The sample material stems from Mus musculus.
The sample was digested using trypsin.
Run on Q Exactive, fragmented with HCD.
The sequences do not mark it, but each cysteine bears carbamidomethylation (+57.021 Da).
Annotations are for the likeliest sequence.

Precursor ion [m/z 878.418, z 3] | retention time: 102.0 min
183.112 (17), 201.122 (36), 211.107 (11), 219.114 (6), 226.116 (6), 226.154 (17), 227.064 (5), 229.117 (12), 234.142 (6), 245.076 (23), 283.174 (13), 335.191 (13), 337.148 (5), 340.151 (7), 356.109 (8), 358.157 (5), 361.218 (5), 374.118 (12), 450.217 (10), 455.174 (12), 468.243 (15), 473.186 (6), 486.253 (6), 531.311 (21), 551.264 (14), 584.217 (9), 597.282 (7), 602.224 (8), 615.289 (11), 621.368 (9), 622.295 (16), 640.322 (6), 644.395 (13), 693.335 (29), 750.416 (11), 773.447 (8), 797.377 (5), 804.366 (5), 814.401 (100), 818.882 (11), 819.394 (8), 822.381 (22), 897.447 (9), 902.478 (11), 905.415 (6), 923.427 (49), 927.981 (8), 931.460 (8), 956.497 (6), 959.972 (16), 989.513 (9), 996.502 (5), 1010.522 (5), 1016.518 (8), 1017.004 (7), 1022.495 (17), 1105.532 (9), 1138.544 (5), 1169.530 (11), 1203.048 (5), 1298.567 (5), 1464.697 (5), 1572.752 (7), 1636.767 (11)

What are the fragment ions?
y2 at 234.142; y3 at 335.191; y4 at 450.217; y5 at 551.264; y6 at 622.295; y7 at 693.335; y8 at 822.381; y9 at 923.427; y10 at 1022.495; y11 at 1169.530; y12 at 1298.567; y15 at 1636.767; y15^2+ at 818.882; y17^2+ at 931.460; y18^2+ at 959.972; y19^2+ at 1016.518; y21^2+ at 1138.544; b2 at 229.117; b3 at 358.157; b4 at 473.186; b5 at 602.224; y8-H2O at 804.366; y9-H2O at 905.415; y11-CH4SO at 1105.532; b2-H2O at 211.107; b3-H2O at 340.151; b4-H2O at 455.174; b5-H2O at 584.217; b14-H2O^2+ at 797.377; a2 at 201.122; PQ internal at 226.116; PK internal at 226.154; ED-H2O internal at 227.064; ED internal at 245.076; GPK internal at 283.174; EDE-H2O internal at 356.109; EDE internal at 374.118; PQLE internal at 468.243

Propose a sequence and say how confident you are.
- EVEDELGPKPQLEM[+15.9949]VTEAATDTSK | 99%

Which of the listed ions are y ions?
y2, y3, y4, y5, y6, y7, y8, y9, y10, y11, y12, y15, y17, y18, y19 and y21.

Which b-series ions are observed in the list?
b2, b3, b4 and b5.

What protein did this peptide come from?
Lon protease homolog, mitochondrial (Lonp1, Q8CGK3), residues 234 to 257.

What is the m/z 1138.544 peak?
The signal at m/z 1138.544 is annotated y21^2+: the last 21 residues (DELGPKPQLEMVTEAATDTSK), charge 2+.